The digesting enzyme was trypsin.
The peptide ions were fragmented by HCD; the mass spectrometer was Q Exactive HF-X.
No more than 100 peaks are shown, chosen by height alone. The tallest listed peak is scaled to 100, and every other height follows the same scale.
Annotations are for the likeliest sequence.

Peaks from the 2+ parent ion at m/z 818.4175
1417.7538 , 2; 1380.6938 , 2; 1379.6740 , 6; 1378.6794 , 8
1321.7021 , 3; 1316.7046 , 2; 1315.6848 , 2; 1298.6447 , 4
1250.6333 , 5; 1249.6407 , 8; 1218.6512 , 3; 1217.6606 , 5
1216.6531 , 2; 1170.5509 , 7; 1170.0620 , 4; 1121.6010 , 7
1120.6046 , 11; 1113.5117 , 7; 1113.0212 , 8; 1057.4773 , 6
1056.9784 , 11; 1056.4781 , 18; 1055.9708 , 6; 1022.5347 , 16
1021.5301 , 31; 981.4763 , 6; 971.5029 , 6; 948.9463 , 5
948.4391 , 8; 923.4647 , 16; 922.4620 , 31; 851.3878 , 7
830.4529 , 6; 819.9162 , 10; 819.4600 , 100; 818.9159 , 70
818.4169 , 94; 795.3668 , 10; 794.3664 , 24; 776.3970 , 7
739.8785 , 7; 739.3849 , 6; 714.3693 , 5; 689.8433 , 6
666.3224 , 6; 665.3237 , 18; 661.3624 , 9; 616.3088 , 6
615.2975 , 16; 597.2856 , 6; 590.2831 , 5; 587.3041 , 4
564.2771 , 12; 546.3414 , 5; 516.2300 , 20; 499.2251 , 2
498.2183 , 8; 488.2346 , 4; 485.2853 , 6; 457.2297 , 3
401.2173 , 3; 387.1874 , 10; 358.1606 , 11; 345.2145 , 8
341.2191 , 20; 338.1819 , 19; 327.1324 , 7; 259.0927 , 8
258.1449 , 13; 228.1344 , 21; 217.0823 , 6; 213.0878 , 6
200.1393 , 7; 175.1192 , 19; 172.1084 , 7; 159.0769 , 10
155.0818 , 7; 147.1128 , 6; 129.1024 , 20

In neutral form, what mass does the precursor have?
Take the m/z, subtract 1.00728, multiply what remains by 2, and you get 1634.820 Da.

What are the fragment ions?
y1 +R = 175.12, y2 +Y = 338.18, y4 +PE = 564.28, y5 +T = 665.32, y6 +E = 794.37, y7 +K = 922.46, y8 +V = 1021.53, y9 +V = 1120.60, y10 +E = 1249.64, y11 +E = 1378.68, y11²⁺ = 689.84, y12²⁺ +V = 739.38, b2 +SA = 159.08, b3 +V = 258.14, b4 +E = 387.19, b5 +E = 516.23, b6 +V = 615.30, b7 +V = 714.37, b9 +KE = 971.50, b12 +TPE = 1298.64, b5-H2O = 498.22, b6-H2O = 597.29, a5 = 488.23, a6 = 587.30, precursor²⁺ = 818.42, int. EE = 259.09, int. VEE = 358.16, int. VEEV = 457.23, b5-H2O M+1 = 499.23, y5 M+1 = 666.32, y6 M+1 = 795.37, precursor²⁺ M+1 = 818.92, y7 M+1 = 923.46, y8 M+1 = 1022.53, y9 M+1 = 1121.60, y10 M+1 = 1250.63, y11 M+1 = 1379.67

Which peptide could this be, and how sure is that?
SAVEEVVKETPEYR
ID confidence: very strong
Other contenders: none

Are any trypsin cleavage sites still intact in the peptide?
Yes: after K8 (1 in all).

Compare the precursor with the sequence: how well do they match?
The calculated value is m/z 818.4149, and the resulting error is +3.2 ppm.

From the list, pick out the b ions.
b2, b3, b4, b5, b6, b7, b9 and b12.

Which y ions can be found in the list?
y1, y2, y4, y5, y6, y7, y8, y9, y10, y11 and y12.